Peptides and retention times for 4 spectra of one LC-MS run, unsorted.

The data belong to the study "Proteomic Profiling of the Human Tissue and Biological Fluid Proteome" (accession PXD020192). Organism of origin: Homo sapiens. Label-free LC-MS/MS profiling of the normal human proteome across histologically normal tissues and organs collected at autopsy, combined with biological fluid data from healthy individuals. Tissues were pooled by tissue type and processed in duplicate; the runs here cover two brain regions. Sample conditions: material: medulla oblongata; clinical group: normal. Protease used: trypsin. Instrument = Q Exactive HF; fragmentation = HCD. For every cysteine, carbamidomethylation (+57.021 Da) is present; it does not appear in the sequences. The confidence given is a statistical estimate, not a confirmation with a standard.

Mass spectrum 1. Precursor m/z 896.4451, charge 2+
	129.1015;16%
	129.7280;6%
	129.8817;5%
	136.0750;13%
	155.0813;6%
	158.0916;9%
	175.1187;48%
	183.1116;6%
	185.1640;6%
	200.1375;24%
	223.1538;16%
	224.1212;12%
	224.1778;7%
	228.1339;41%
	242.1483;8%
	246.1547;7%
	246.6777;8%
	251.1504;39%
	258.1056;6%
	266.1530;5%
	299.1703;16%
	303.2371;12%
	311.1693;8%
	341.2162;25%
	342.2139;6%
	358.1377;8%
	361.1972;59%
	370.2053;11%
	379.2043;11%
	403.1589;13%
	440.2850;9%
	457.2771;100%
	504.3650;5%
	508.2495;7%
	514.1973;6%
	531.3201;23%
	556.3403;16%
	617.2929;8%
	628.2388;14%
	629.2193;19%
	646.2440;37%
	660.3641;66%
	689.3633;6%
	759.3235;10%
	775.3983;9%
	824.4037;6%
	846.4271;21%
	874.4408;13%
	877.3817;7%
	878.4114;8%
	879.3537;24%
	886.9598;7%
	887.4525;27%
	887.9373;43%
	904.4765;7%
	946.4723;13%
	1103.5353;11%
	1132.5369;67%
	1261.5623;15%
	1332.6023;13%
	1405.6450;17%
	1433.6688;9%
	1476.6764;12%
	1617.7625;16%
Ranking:
#1 NLAAYRQEADEATLAR	0.90
Peak assignments:
b10: 1132.5369
y6: 660.3641
y1: 175.1187
prec-NH3++: 887.9373
b2: 228.1339
prec-H2O++: 887.4525
a2: 200.1375
y5: 531.3201
y8: 846.4271
y12-NH3: 1405.6450
b3: 299.1703
b15: 1617.7625
b11: 1261.5623
b12: 1332.6023
imm(Y): 136.0750
b8: 946.4723
y13-NH3: 1476.6764
y10: 1103.5353
b4: 370.2053
y7: 775.3983
y1-NH3: 158.0916
b13: 1433.6688
y2: 246.1547
y3-NH3: 342.2139
QE internal: 258.1056
b6: 689.3633
tR = 54.5 min

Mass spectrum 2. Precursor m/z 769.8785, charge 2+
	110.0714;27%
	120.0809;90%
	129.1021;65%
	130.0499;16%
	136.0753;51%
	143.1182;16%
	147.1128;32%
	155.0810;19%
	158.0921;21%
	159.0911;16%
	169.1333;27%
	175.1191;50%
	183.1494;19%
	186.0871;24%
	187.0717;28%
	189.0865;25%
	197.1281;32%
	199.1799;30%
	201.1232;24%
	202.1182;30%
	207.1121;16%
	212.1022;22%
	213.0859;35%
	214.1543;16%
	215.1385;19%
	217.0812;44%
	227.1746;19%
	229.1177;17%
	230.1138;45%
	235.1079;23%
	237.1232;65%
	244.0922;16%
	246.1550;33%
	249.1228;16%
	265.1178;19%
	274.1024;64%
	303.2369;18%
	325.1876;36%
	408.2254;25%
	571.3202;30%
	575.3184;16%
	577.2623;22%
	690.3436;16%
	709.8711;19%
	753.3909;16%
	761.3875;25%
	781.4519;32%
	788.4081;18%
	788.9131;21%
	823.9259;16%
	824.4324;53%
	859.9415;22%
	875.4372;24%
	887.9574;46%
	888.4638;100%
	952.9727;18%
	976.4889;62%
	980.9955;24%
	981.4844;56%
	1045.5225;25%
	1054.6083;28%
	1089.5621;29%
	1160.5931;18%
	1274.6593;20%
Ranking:
#1 TYNALTNWLTDAR	0.99
Peak assignments:
a2: 237.1232
y8: 976.4889
imm(Y): 136.0753
y1: 175.1191
y2: 246.1550
y9: 1089.5621
y6: 761.3875
y7: 875.4372
y1-NH3: 158.0921
y11: 1274.6593
b2: 265.1178
y10: 1160.5931
imm(W): 159.0911
y5: 575.3184
tR = 81.3 min

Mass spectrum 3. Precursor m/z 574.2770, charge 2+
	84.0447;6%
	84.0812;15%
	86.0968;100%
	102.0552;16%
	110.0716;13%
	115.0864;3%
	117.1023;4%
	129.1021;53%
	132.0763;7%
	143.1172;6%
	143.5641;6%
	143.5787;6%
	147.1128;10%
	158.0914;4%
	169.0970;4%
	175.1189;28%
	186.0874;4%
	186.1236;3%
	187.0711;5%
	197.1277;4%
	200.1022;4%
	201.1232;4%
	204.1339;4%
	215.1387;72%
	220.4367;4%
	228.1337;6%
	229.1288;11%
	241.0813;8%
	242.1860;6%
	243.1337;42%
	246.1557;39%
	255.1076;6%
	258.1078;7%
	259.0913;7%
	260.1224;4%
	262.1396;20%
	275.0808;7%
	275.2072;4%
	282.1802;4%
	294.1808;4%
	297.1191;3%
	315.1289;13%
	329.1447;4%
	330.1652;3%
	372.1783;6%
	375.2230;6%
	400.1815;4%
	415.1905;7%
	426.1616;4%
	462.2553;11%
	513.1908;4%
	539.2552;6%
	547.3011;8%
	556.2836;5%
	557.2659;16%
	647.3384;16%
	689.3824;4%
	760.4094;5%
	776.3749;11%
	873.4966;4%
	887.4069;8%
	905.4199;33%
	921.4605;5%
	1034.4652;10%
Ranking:
#1 LEEEGQSLKD	0.99
Peak assignments:
imm(L/I): 86.0968
a2: 215.1387
b2: 243.1337
y8: 905.4199
y2: 262.1396
imm(E): 102.0552
y6: 647.3384
imm(K-NH3): 84.0812
EGQ internal: 315.1289
y4: 462.2553
y7: 776.3749
y9: 1034.4652
y8-H2O: 887.4069
EE-H2O internal: 241.0813
EE internal: 259.0913
b3: 372.1783
imm(E-H2O): 84.0447
y3: 375.2230
LK internal: 242.1860
EG internal: 187.0711
GQ-CO internal: 158.0914
SL internal: 201.1232
GQ internal: 186.0874
EGQ-H2O internal: 297.1191
tR = 22.2 min

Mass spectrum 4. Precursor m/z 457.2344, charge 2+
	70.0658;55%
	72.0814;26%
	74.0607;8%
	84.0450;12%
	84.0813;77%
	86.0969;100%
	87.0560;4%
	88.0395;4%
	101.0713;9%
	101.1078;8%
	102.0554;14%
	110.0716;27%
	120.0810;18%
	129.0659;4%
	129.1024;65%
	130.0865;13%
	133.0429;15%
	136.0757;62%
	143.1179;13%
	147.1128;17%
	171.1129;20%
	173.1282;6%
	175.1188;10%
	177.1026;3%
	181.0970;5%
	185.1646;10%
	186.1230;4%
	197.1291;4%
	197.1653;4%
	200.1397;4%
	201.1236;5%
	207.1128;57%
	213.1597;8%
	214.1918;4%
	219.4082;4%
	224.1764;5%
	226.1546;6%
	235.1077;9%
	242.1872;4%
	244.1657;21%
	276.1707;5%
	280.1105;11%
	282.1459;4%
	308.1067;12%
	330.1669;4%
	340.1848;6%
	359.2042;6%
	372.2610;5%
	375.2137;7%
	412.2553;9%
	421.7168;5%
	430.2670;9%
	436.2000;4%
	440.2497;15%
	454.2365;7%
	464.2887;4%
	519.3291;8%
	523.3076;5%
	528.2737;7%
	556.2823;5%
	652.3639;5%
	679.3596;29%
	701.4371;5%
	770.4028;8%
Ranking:
#1 AYCFKPK	0.99
Peak assignments:
imm(K-NH3): 84.0813
y1-H2O: 129.1024
imm(Y): 136.0757
a2: 207.1128
imm(P): 70.0658
y5: 679.3596
y2: 244.1657
imm(F): 120.0810
y1: 147.1128
imm(C(cam)): 133.0429
y1-NH3: 130.0865
b2: 235.1077
y4: 519.3291
imm(K): 101.1078
y5++: 340.1848
y2-H2O: 226.1546
y3: 372.2610
y6++: 421.7168
CFK internal: 436.2000
tR = 40.4 min